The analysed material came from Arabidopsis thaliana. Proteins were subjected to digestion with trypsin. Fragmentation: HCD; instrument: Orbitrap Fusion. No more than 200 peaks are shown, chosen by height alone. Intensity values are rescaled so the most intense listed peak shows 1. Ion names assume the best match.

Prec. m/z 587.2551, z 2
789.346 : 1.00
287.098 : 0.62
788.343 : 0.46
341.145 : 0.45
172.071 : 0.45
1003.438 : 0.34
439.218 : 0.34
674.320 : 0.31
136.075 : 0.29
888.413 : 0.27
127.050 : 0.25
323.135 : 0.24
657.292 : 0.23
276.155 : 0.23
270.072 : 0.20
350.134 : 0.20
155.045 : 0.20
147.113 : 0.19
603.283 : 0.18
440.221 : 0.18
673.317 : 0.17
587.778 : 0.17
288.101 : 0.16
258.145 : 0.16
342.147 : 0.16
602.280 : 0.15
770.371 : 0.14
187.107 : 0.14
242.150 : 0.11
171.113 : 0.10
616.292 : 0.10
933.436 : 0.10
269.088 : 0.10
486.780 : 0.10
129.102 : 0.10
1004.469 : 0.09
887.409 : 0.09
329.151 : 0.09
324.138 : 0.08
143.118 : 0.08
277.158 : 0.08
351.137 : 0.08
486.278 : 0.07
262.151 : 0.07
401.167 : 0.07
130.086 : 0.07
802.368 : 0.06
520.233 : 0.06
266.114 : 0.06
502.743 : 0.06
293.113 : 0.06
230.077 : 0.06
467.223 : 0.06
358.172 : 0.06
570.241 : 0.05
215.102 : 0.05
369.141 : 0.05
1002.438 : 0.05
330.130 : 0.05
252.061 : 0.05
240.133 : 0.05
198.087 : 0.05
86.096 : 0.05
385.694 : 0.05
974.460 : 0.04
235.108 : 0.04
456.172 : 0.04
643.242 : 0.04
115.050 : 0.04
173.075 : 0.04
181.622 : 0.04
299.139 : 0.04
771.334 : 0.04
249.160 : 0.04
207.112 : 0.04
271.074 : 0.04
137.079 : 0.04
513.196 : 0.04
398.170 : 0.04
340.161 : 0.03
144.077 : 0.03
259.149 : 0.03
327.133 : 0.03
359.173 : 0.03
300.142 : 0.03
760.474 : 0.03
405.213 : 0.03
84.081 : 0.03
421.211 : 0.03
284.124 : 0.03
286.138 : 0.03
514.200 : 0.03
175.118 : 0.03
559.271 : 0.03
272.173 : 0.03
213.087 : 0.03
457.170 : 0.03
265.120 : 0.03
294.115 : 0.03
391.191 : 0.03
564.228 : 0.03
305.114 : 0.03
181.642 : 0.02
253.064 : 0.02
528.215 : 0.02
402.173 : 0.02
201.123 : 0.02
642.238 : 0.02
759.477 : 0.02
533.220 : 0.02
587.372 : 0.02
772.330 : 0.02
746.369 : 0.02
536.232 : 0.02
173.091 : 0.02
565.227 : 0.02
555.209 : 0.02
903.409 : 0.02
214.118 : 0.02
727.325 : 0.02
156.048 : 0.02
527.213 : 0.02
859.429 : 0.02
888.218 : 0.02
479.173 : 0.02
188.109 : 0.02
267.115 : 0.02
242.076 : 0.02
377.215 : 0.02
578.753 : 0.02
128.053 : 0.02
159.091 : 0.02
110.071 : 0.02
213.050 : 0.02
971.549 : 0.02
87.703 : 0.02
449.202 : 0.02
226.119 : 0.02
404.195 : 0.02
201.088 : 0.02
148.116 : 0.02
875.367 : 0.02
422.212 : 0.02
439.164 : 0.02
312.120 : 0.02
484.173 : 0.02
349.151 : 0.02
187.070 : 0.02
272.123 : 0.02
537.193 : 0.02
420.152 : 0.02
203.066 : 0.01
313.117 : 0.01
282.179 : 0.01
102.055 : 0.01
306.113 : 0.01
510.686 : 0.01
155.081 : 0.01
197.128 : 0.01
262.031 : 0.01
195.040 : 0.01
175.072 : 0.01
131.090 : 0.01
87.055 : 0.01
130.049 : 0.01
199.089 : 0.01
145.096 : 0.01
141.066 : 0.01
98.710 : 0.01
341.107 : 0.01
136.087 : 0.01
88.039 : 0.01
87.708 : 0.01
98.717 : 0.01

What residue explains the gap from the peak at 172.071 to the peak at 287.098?
That is a gap of 115.027, so it matches aspartate (D) (residue mass 115.027).

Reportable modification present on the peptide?
No modification to report.

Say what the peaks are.
y1+ +K	147.113
y2+ +E	276.155
y3+ +Y	439.218
y4+ +Y	602.280
y5+ +A	673.317
y6+ +D	788.343
y7+ +V	887.409
y8+ +D	1002.438
b2+ +GN	172.071
b3+ +D	287.098
y1-H2O+	129.102
y1-NH3+	130.086
y2-H2O+	258.145
y3-H2O+	421.211
b2-NH3+	155.045
b3-H2O+	269.088
b3-NH3+	270.072
b4-NH3+	369.141
b6-NH3+	555.209
a2+	144.077
internal VDA	286.138
internal DVD	330.130
internal DAY	350.134
internal AYY	398.170
internal DVDA	401.167
internal VDAY	449.202
internal DAYY	513.196
internal AYYE	527.213
imm(K-NH3)	84.081
imm(N)	87.055
imm(D)	88.039
imm(E)	102.055
imm(Y)	136.075
y1-NH3+ isotope	131.090
imm(Y) isotope	137.079
y1+ isotope	148.116
b2-NH3+ isotope	156.048
b2+ isotope	173.075
y2-H2O+ isotope	259.149
b3-NH3+ isotope	271.074
y2+ isotope	277.158
b3+ isotope	288.101
internal DAY isotope	351.137
internal DVDA isotope	402.173
y3-H2O+ isotope	422.212
y3+ isotope	440.221

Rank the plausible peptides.
GNDVDAYYEK
Assignment confidence: secure